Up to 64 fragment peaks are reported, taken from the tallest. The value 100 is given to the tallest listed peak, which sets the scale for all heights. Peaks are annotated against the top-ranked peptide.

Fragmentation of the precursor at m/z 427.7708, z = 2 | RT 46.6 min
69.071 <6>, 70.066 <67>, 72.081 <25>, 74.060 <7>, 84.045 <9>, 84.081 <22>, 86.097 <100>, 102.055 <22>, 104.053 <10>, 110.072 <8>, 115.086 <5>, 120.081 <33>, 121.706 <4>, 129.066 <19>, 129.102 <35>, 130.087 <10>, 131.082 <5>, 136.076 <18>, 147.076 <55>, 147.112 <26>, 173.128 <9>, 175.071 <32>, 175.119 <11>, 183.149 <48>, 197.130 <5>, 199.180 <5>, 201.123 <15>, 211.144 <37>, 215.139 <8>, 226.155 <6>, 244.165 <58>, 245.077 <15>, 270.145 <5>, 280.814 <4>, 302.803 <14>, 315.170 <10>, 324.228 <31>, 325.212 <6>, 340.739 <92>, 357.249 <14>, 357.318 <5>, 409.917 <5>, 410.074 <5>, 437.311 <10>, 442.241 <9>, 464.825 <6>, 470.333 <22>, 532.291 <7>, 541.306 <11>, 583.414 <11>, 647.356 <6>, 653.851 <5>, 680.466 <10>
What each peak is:
| m/z | ion |
|---|---|
| 147.11 | y1 |
| 244.17 | y2 |
| 357.25 | y3 |
| 470.33 | y4 |
| 583.41 | y5 |
| 680.47 | y6 |
| 340.74 | y6²⁺ |
| 175.07 | b2 |
| 129.10 | y1-H2O |
| 130.09 | y1-NH3 |
| 226.16 | y2-H2O |
| 147.08 | a2 |
| 183.15 | internal PI-CO |
| 211.14 | internal PI |
| 324.23 | internal PII |
| 437.31 | internal PIIL |
| 70.07 | imm. P |
| 84.08 | imm. K-NH3 |
| 86.10 | imm. L/I |
Best candidate: SSPIILPK (confident)
PTMs: none | Formula: C40H71N9O11 | Theoretical neutral mass: 853.5273 Da | Precursor mass error: -0.3 ppm | Intensity explained: 67% | Bonds covered: 6 of 7 | From protein: Cyclin-dependent kinase 12 (Cdk12, Q14AX6) | Residues: 421-428 | Neutral mass: 853.527 Da | Order not shown by the fragments: none

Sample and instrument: Sample from Mus musculus. Experimental condition: strain: NRAS-mutated mouse melanoma cells; material: cultured melanoma cells; medium: HAM F-12 with 10% fetal bovine serum; extract: anti-ARAF immunoprecipitation, on-bead tryptic digest. Protease used: trypsin. The spectra come from Q Exactive HF-X, and fragmentation was by HCD.